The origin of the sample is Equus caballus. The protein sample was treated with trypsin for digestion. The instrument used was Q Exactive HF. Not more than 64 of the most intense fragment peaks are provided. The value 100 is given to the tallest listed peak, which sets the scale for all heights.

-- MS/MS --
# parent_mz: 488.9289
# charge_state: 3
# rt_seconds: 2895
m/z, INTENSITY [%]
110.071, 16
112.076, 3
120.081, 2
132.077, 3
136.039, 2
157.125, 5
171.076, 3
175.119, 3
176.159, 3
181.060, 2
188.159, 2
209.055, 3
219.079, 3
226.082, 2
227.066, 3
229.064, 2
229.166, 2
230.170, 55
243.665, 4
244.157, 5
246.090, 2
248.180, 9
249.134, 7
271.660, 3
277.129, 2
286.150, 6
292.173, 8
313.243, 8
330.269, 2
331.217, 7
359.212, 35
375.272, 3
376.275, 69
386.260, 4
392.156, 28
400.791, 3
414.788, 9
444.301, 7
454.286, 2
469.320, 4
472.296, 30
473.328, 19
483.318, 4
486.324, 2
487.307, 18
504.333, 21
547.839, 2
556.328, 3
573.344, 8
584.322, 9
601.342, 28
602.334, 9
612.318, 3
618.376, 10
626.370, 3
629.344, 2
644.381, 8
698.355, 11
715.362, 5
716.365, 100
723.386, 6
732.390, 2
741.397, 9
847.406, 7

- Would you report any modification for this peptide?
  Yes. What should be reported: a TMT 6/10/11-plex tag on the N-terminus and a TMT 6/10/11-plex tag on K8.

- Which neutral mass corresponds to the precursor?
  In daltons, 1463.765, from (m/z − 1.00728) × 3.

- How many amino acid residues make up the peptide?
  8 residues long.

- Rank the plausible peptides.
  (tmt)-ELEDMNQK(tmt)
Probability: 99%

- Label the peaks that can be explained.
  376.275 [y1], 504.333 [y2], 618.376 [y3], 359.212 [b1], 472.296 [b2], 601.342 [b3], 716.365 [b4], 847.406 [b5], 486.324 [y2-H2O], 487.307 [y2-NH3], 244.157 [y2-NH3 2+], 732.390 [y4-NH3], 454.286 [b2-H2O], 698.355 [b4-H2O], 331.217 [a1], 444.301 [a2], 573.344 [a3], 246.090 [MN internal], 230.170 [cleaved tag]

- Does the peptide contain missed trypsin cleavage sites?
  Missed sites: 0.